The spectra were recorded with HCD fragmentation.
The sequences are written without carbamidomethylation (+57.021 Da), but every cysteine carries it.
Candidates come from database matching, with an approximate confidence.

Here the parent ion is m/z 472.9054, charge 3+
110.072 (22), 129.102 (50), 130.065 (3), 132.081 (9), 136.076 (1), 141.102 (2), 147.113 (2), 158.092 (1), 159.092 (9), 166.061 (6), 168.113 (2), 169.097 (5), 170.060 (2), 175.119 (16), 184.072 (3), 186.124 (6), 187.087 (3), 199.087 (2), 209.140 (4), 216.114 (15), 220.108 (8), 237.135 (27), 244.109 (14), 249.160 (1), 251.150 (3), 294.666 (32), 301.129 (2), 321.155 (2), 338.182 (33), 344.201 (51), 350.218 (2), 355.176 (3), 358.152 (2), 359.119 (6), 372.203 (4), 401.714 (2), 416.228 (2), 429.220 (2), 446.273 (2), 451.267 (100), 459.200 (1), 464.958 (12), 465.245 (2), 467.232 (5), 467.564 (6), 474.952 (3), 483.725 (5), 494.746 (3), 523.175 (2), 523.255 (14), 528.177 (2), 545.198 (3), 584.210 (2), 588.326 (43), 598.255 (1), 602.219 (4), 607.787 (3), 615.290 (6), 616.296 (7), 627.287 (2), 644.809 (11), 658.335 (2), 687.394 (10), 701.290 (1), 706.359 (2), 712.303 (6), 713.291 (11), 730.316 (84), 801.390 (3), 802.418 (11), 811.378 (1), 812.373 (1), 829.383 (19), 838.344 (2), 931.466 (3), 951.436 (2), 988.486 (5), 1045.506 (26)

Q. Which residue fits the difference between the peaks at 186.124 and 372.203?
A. That is a gap of 186.079, so it matches tryptophan (W) (residue mass 186.079).

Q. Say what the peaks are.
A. 175.12 y1 +R, 338.18 y2 +Y, 451.27 y3 +L, 588.33 y4 +H, 294.67 y4^2, 687.39 y5 +V, 344.20 y5^2, 802.42 y6 +D, 401.71 y6^2, 931.47 y7 +E, 988.49 y8 +G, 494.75 y8^2, 1045.51 y9 +G, 523.26 y9^2, 616.30 y10^2 +W, 644.81 y11^2 +G, 186.12 b2 +KG, 372.20 b3 +W, 429.22 b4 +G, 615.29 b6 +GE, 730.32 b7 +D, 829.38 b8 +V, 483.73 b9^2 +H, 158.09 y1-NH3, 321.16 y2-NH3, 607.79 y10-NH3^2, 168.11 b2-H2O, 169.10 b2-NH3, 355.18 b3-NH3, 712.30 b7-H2O, 713.29 b7-NH3, 811.38 b8-H2O, 801.39 a8, 467.23 precursor-NH3^3, 209.14 int VH-CO, 216.11 int GW-CO, 237.14 int VH, 244.11 int GW, 251.15 int HL, 301.13 int GWG, 350.22 int VHL, 358.15 int GWGG, 359.12 int GGED, 465.25 int DVHL, 110.07 Imm-H, 136.08 Imm-Y, 159.09 Imm-W, 467.56 precursor-NH3^3 isotope

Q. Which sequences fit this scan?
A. KGWGGEDVHLYR
Assignment confidence: very strong
Other candidates: -

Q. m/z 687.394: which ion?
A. Peak at m/z 687.394, assigned y5: the last 5 residues (VHLYR), charge 1+.

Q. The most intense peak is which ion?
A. The peak at m/z 451.267 is the ion y3, which here means the last 3 residues (LYR), charge 1+.

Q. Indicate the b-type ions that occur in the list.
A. b2, b3, b4, b6, b7, b8 and b9.

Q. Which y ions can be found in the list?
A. y1, y2, y3, y4, y5, y6, y7, y8, y9, y10 and y11.